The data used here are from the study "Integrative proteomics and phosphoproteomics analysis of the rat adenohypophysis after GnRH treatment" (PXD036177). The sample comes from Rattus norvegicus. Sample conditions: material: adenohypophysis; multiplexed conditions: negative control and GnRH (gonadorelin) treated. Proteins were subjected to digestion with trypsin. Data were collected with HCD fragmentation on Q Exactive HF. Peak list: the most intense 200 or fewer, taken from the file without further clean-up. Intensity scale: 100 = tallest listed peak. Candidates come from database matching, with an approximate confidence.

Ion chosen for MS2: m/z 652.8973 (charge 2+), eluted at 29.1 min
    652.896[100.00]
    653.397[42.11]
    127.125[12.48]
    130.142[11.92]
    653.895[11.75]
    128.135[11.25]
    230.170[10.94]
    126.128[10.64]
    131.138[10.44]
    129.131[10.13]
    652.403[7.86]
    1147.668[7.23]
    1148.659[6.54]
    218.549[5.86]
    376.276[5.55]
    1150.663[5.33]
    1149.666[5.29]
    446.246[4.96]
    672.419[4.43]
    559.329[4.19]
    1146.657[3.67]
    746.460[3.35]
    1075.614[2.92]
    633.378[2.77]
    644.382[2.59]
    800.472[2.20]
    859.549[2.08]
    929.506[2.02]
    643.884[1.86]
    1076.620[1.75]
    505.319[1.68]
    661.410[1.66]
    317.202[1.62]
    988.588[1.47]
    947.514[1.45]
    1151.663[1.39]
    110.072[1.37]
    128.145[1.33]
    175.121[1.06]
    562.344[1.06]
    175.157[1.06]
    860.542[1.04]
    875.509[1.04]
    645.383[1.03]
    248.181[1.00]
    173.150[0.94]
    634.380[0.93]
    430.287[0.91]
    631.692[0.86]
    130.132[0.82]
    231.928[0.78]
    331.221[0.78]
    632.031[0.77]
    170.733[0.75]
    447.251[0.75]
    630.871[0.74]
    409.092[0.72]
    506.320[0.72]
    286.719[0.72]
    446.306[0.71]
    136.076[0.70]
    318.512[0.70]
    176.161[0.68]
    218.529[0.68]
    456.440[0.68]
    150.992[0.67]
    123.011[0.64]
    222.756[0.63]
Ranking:
* [TMT6plex]-SEILQEK[TMT6plex]	0.85
* [TMT6plex]-SELLQEK[TMT6plex]	0.05
* [TMT6plex]-SELIQEK[TMT6plex]	0.05
These differ only by I and L, which have the same mass.
Modifications: a TMT 6/10/11-plex tag on the N-terminus and a TMT 6/10/11-plex tag on K7
Formula: C52[13C]8H103N11[15N]2O18
Precursor mass error: +3.6 ppm
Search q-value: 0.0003
Stretches of unproven order: none
Fragment assignments for the leading candidate: 126.128 reporter ion, 127.125 reporter ion, 128.135 reporter ion, 129.131 reporter ion, 130.132 reporter ion, 130.142 reporter ion, 131.138 reporter ion, 230.170 intact tag, 317.202 b1, 376.276 y1, 446.246 b2, 447.251 b2 M+1, 505.319 y2, 506.320 y2 M+1, 559.329 b3, 633.378 y3, 634.380 y3 M+1, 643.884 parent-18(2+), 644.382 parent-17(2+), 652.896 parent(2+), 653.397 parent(2+) M+1, 653.895 parent(2+) M+2, 672.419 b4, 746.460 y4, 800.472 b5, 859.549 y5, 929.506 b6, 988.588 y6